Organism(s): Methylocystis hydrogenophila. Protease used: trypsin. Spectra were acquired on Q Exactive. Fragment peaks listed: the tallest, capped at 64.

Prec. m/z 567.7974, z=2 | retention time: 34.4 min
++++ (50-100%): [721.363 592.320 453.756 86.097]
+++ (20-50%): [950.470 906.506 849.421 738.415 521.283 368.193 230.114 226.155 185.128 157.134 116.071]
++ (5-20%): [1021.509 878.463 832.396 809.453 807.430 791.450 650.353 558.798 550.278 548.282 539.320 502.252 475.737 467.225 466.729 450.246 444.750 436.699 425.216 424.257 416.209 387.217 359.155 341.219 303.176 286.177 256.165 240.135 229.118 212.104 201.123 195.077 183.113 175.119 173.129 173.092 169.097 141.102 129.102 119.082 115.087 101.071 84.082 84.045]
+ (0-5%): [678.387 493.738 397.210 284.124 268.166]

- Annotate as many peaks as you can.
  175.12	y_1
303.18	y_2
450.25	y_3
521.28	y_4
592.32	y_5
721.36	y_6
849.42	y_7
425.22	y_7²⁺
950.47	y_8
475.74	y_8²⁺
1021.51	y_9
185.13	b_2
286.18	b_3
832.40	y_7-NH3
416.21	y_7-H2O²⁺
466.73	y_8-H2O²⁺
467.23	y_8-NH3²⁺
502.25	y_9-H2O²⁺
268.17	b_3-H2O
397.21	b_4-NH3
157.13	a_2
558.80	p-H2O²⁺
173.09	int AT
212.10	int TQ-H2O
230.11	int TQ
359.16	int TQE
84.05	imm. E-H2O
86.10	imm. L/I
101.07	imm. Q

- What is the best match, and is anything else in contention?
  LATQEAAFQR (99%)

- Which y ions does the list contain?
  y1, y2, y3, y4, y5, y6, y7, y8 and y9.

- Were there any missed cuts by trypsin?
  Missed cleavages: none.

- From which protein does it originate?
  DUF3526 domain-containing protein (F7D13_08465, A0ABX6EHZ3, Methylocystis rosea), residues 356 to 365; the same sequence is also encoded elsewhere (other genes: 1).